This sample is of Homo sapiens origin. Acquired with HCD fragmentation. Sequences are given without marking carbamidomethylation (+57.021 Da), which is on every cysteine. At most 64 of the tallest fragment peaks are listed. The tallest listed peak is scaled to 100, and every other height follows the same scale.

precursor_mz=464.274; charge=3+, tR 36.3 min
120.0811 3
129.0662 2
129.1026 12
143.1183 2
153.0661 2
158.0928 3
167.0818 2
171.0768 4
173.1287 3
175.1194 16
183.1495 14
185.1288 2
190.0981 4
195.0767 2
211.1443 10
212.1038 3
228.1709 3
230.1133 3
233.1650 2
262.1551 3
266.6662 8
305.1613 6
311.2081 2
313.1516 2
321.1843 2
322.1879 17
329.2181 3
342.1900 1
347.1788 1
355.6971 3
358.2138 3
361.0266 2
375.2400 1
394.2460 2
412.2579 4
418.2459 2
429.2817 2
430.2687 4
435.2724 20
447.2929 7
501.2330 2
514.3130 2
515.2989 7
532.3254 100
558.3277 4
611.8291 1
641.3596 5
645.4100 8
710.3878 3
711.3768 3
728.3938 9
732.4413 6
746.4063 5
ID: KVTTQTSLPLFR
Confidence: 0.99
Other contenders: -
Modified residues: none; Chemical formula: C63H107N17O18; Matched intensity: 75%; Bond coverage: 10 of 11; Taxon: Homo sapiens; Neutral mass: 1389.800 Da; Residues whose order the peaks leave open: K1-V2
Fragment assignments:
120.0811 3 Imm-F
129.0662 2 n/a
129.1026 12 n/a
143.1183 2 n/a
153.0661 2 n/a
158.0928 3 y1-NH3
167.0818 2 n/a
171.0768 4 n/a
173.1287 3 n/a
175.1194 16 y1
183.1495 14 n/a
185.1288 2 n/a
190.0981 4 n/a
195.0767 2 n/a
211.1443 10 b2-NH3
212.1038 3 internal TQ-H2O
228.1709 3 b2
230.1133 3 internal TQ
233.1650 2 n/a
262.1551 3 n/a
266.6662 8 y4(2+)
305.1613 6 y2-NH3
311.2081 2 b3-H2O
313.1516 2 n/a
321.1843 2 b6-H2O(2+)
322.1879 17 y2
329.2181 3 b3
342.1900 1 n/a
347.1788 1 n/a
355.6971 3 n/a
358.2138 3 y6-NH3(2+)
361.0266 2 n/a
375.2400 1 n/a
394.2460 2 n/a
412.2579 4 b4-H2O
418.2459 2 y3-NH3
429.2817 2 n/a
430.2687 4 b4
435.2724 20 y3
447.2929 7 n/a
501.2330 2 n/a
514.3130 2 y4-H2O
515.2989 7 y4-NH3
532.3254 100 y4
558.3277 4 b5
611.8291 1 n/a
641.3596 5 b6-H2O
645.4100 8 y5
710.3878 3 n/a
711.3768 3 n/a
728.3938 9 b7-H2O
732.4413 6 y6
746.4063 5 b7